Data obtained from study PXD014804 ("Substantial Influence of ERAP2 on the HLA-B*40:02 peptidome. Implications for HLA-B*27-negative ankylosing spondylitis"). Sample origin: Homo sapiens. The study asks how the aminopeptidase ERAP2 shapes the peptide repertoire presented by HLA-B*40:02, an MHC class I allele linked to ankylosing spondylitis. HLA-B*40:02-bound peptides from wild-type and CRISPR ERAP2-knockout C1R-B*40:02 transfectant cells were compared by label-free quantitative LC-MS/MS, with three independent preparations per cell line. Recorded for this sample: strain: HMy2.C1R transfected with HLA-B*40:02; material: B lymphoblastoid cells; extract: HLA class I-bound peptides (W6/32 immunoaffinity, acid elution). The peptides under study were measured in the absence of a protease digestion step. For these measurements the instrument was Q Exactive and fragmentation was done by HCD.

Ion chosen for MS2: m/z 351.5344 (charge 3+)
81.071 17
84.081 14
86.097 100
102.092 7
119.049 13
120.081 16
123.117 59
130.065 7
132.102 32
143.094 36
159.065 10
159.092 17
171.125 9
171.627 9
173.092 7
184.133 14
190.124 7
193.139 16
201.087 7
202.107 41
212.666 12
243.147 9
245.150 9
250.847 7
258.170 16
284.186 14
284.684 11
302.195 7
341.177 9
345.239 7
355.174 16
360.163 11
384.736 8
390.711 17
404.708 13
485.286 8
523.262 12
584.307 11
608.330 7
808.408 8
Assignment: AEKGHWVIL
Conf.: 99%
Close rivals: nothing close
Modifications: none
Elemental formula: C50H77N13O12
Intensity explained: 35%
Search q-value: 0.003
Source protein: Dynein axonemal heavy chain 17 (DNAH17, Q9UFH2)
Order not shown by the fragments: A1-E2, K3-H5
Annotation:
- immonium K-NH3, 84.081
- immonium L/I, 86.097
- y1, 132.102
- immonium W, 159.092
- a2, 173.092
- b2, 201.087
- b6²⁺, 355.174
- b7²⁺, 404.708
- b5, 523.262
- b7, 808.408